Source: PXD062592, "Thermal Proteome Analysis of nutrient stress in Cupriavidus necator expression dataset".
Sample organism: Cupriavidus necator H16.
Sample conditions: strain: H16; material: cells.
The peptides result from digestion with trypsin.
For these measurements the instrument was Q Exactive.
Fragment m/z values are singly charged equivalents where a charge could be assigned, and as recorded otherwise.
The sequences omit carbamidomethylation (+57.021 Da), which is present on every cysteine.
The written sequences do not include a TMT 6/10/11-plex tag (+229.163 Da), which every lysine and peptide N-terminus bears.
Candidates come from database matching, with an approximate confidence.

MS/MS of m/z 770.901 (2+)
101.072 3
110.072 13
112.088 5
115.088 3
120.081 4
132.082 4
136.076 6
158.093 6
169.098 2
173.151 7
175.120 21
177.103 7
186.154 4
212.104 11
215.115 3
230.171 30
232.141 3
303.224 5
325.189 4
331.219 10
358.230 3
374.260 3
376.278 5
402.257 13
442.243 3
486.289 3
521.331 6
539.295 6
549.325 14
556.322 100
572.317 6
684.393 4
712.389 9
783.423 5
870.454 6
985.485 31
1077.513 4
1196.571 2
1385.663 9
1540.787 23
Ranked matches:
1. TAFYASDPNLGR (99%)
Modified residues: only the fixed ones; Chemical formula: C66[13C]4H106N17[15N]O21; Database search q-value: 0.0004; Protein's organism: Cupriavidus necator
Ions assigned:
101.072 3 unassigned
110.072 13 unassigned
112.088 5 R-NH3 immonium
115.088 3 unassigned
120.081 4 F immonium
132.082 4 unassigned
136.076 6 Y immonium
158.093 6 y1-NH3
169.098 2 unassigned
173.151 7 unassigned
175.120 21 y1
177.103 7 unassigned
186.154 4 unassigned
212.104 11 int. PN
215.115 3 y2-NH3
230.171 30 tag ion
232.141 3 y2
303.224 5 a1
325.189 4 int. PNL
331.219 10 b1
358.230 3 unassigned
374.260 3 a2
376.278 5 unassigned
402.257 13 b2
442.243 3 y4-NH3
486.289 3 unassigned
521.331 6 a3
539.295 6 y5-NH3
549.325 14 b3
556.322 100 y5
572.317 6 unassigned
684.393 4 a4
712.389 9 b4
783.423 5 b5
870.454 6 b6
985.485 31 b7
1077.513 4 unassigned
1196.571 2 unassigned
1385.663 9 unassigned
1540.787 23 unassigned